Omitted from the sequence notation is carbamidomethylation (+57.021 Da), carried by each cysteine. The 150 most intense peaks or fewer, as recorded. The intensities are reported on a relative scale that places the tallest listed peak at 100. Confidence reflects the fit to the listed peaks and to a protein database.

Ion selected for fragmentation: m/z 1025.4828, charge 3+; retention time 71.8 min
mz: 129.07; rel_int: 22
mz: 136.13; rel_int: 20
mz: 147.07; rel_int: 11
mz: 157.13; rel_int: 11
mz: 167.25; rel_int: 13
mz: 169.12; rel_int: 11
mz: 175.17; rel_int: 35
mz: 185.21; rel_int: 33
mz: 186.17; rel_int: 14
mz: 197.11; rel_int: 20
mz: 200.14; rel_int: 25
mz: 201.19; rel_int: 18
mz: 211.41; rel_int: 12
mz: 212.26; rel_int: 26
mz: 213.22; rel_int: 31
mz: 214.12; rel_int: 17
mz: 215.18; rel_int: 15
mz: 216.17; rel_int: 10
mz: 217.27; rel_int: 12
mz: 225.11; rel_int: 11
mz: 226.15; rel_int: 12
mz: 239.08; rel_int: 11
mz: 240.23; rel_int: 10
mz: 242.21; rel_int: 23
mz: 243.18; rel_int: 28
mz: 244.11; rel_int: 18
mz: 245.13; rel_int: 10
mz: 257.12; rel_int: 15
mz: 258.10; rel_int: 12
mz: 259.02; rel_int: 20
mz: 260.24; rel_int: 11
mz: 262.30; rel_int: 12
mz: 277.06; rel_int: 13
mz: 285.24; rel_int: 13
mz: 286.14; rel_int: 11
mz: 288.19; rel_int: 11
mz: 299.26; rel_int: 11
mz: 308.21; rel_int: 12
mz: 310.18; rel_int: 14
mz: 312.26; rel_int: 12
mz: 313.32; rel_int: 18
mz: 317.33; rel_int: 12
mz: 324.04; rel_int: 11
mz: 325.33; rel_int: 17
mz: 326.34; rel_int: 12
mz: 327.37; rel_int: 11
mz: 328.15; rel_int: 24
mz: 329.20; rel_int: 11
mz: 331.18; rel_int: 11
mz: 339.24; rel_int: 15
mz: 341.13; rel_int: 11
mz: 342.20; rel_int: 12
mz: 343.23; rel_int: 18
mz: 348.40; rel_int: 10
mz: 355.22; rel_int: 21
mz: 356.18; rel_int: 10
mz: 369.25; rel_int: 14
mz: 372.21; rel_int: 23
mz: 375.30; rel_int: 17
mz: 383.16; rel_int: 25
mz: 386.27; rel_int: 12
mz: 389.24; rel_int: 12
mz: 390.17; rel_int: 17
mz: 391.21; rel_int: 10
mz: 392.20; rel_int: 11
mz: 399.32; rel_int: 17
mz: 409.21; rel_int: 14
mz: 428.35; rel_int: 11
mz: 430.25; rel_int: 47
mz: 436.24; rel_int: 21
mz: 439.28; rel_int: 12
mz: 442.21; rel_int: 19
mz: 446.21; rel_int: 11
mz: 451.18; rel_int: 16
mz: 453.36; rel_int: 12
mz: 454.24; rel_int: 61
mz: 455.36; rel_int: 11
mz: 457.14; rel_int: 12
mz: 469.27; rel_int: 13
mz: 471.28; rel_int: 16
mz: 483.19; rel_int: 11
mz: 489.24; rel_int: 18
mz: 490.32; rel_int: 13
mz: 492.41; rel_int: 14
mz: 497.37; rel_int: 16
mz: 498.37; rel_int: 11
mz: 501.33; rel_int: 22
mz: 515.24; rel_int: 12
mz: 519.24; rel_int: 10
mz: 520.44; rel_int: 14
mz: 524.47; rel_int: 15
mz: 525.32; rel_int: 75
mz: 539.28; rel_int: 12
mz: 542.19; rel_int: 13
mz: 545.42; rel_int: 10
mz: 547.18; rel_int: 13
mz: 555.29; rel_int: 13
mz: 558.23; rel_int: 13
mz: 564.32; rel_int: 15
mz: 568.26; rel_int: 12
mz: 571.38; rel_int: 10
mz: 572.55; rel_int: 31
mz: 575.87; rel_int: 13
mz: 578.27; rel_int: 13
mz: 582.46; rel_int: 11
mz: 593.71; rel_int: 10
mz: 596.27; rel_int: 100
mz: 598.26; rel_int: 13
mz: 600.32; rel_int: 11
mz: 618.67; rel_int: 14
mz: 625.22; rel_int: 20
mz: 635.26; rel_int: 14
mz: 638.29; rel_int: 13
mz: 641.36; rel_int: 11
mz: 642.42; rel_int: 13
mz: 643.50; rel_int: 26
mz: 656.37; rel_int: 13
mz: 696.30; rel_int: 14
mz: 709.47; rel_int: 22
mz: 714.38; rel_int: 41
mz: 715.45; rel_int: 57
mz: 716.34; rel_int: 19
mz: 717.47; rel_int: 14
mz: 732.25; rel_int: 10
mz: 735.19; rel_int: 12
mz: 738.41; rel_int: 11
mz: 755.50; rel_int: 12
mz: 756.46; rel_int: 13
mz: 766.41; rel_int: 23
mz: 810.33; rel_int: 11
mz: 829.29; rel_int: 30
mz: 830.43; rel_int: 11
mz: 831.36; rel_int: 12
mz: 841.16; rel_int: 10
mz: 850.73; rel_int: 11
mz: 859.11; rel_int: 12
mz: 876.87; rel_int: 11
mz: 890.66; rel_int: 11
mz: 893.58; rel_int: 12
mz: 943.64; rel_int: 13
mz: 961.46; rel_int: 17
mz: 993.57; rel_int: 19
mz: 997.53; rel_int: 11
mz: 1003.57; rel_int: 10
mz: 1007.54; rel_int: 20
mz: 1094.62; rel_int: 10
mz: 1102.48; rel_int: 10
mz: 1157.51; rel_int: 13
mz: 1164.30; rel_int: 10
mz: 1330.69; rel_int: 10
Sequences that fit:
  DSMGARVTASHTTAM[Oxidation]HSYNGAYASRLFR (doubtful, 30%)
Assigned peaks:
m/z 136.13: Y immonium
m/z 175.17: y1

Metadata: Proteolysis: trypsin. Instrument | Orbitrap Fusion Lumos. Fragment m/z values are accurate only to about 0.5.